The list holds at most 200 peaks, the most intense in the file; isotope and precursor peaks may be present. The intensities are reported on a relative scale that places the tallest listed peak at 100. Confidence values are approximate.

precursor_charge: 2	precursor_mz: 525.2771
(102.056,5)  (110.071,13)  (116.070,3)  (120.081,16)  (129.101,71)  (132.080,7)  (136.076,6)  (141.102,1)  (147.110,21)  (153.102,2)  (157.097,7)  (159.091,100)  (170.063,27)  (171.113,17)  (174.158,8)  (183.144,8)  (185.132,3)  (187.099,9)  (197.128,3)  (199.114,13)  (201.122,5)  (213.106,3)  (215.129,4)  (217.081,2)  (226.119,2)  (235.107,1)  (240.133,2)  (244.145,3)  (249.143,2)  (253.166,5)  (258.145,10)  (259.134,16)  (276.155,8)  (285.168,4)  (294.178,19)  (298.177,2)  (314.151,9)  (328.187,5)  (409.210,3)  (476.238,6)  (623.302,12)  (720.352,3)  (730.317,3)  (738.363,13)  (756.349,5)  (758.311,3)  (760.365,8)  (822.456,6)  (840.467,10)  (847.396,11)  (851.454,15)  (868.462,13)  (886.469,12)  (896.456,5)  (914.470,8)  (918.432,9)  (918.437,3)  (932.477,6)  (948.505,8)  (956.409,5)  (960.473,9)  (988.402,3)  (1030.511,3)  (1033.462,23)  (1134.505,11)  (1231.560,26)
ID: TPLETVDFK
Confidence: very high
Modifications: none | Formula: C48H76N10O16 | Calculated mass: 1048.5441 Da | Explained intensity: 28% | Cleavages seen: 6 of 8 | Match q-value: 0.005 | Measured neutral mass: 1048.540 Da
Interpreted peaks: y(1) 147.110; y(2) 294.178; y(3) 409.210; y(6) 738.363; y(7) 851.454; y(8) 948.505; y(1)-H2O 129.101; y(6)-H2O 720.352; a(2) 171.113; imm(E) 102.056; imm(F) 120.081

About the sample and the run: Enzyme: trypsin.